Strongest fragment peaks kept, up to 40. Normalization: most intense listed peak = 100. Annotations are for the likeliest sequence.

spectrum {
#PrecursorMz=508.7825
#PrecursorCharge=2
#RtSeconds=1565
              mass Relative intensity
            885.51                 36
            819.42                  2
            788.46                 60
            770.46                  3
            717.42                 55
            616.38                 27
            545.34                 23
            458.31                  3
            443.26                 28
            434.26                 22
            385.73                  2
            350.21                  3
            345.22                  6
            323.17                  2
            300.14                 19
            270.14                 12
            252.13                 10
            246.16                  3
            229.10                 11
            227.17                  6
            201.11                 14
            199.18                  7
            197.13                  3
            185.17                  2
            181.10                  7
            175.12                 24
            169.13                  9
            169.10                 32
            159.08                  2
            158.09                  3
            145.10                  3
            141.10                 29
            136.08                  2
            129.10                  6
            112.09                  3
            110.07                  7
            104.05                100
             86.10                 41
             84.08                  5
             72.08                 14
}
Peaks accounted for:
mz,ion
175.12,y1 +R
246.16,y2 +A
345.22,y3 +V
458.31,y4 +L
545.34,y5 +S
616.38,y6 +A
717.42,y7 +T
788.46,y8 +A
885.51,y9 +P
443.26,y9++
229.10,b2 +MP
300.14,b3 +A
158.09,y1-NH3
350.21,y7-H2O++
770.46,y8-H2O
385.73,y8-H2O++
434.26,y9-H2O++
201.11,a2
141.10,int(PA-CO)
159.08,int(AS)
169.10,int(PA)
252.13,int(PAT-H2O)
270.14,int(PAT)
72.08,imm V
86.10,imm L/I
104.05,imm M
112.09,imm R-NH3
Peptide call: MPATASLVAR 99%
Calculated mass: 1015.5485 Da | Explained intensity: 90% | Source protein: Soluble lytic murein transglycosylase SdpA (sdpA, A0A0H3C7P1) | Location: 559-568 | Cleavage: one end was not made by the enzyme | Order taken from the database: none

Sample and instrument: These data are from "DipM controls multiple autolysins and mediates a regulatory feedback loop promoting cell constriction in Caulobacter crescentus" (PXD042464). The sample analysed here came from Caulobacter vibrioides. The sample: strain: NA1000 derivative; material: cells; extract: anti-FLAG co-immunoprecipitation after formaldehyde crosslinking. Digestion: trypsin. Measured on Q Exactive Plus (HCD).